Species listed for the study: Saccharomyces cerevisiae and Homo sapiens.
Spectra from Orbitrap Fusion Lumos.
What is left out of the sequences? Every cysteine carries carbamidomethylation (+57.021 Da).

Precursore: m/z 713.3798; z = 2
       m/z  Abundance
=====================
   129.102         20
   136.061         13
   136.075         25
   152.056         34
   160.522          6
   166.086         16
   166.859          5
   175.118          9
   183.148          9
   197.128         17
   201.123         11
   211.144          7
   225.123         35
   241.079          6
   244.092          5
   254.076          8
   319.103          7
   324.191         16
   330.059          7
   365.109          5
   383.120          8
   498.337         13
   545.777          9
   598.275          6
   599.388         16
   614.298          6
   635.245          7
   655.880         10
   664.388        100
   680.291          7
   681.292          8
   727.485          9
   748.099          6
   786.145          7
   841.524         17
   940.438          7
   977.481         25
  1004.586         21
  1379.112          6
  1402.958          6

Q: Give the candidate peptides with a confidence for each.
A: [Acetyl]-S[Phospho]IVYNKTPLLR
Match confidence: almost certain

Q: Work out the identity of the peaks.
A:
136.075  immonium Y
175.118  y1
183.148  internal PL-28
211.144  internal PL
225.123  b2-98
324.191  b3-98
498.337  y4
599.388  y5
664.388  precursor-98^2+
727.485  y6
841.524  y7
1004.586  y8